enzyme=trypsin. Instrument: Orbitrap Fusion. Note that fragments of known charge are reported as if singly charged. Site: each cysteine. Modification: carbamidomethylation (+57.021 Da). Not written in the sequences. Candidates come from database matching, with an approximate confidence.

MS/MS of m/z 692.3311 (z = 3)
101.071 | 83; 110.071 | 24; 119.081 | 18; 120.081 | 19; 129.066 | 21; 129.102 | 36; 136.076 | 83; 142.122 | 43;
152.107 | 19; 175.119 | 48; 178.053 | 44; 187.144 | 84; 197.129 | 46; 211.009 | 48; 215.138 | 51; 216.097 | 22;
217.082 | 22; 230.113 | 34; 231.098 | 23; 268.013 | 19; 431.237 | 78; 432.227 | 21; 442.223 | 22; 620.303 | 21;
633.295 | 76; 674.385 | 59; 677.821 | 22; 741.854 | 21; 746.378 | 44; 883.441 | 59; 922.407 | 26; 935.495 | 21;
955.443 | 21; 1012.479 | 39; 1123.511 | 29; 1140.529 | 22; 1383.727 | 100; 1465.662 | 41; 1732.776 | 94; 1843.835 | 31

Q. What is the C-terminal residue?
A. Arginine, symbol R.

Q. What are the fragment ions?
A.
- y1, 175.12
- y4, 431.24
- y6, 633.30
- y7, 746.38
- y8, 883.44
- y8²⁺, 442.22
- y9, 1012.48
- y10, 1140.53
- y11²⁺, 620.30
- y12²⁺, 677.82
- y13²⁺, 741.85
- y15, 1732.78
- b2, 215.14
- y10-NH3, 1123.51
- y13-NH3, 1465.66
- y16-NH3, 1843.84
- y16-NH3²⁺, 922.41
- b2-H2O, 197.13
- a2, 187.14
- internal GA, 129.07
- internal QS, 216.10
- internal TQ, 230.11
- Imm-Q, 101.07
- Imm-H, 110.07
- Imm-Y, 136.08

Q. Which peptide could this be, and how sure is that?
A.
#1 LTQSYQDVQEHLSDGAQR | near certain

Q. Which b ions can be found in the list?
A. b2.